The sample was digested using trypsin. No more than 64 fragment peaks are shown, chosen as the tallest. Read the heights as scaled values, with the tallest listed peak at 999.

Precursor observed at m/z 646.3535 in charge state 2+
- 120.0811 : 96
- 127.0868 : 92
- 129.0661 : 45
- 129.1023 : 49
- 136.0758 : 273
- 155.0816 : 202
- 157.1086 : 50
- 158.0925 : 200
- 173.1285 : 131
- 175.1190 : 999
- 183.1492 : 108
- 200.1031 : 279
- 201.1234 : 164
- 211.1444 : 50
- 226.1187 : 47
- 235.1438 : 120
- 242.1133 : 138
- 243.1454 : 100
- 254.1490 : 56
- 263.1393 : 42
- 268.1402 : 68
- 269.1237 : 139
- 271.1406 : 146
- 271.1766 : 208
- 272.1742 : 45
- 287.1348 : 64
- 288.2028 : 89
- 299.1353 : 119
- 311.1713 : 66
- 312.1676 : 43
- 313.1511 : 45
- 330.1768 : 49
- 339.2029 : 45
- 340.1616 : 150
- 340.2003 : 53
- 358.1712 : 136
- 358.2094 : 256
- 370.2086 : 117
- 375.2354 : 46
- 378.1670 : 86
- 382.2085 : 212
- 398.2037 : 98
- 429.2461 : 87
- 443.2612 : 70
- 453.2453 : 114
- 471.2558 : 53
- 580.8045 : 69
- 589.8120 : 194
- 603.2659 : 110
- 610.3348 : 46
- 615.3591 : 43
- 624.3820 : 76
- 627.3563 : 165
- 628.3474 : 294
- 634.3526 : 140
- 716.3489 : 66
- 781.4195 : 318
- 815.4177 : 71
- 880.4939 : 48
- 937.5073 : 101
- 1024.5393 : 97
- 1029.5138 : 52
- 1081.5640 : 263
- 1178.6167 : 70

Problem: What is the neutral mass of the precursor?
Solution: The expression (m/z − 1.00728) × 2 evaluates to 1290.692 Da.

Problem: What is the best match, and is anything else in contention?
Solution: IPGSGVFSSSVVR - very high

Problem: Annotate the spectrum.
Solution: 175.12 (y_1), 634.35 (y_6), 781.42 (y_7), 880.49 (y_8), 937.51 (y_9), 1024.54 (y_10), 1081.56 (y_11), 1178.62 (y_12), 589.81 (y_12 2+), 211.14 (b_2), 157.11 (y_1-H2O), 158.09 (y_1-NH3), 443.26 (y_4-NH3), 382.21 (y_7-H2O 2+), 580.80 (y_12-H2O 2+), 183.15 (a_2), 242.11 (int. PGS), 299.14 (int. PGSG), 398.20 (int. PGSGV), 120.08 (immonium F)

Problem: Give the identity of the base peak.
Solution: mz=175.1190; ion=y_1; description=the last residue (R), charge 1+

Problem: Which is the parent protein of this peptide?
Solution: CCT-theta (PTSG_12673, F2UHS5, Salpingoeca rosetta), residues 209 to 221.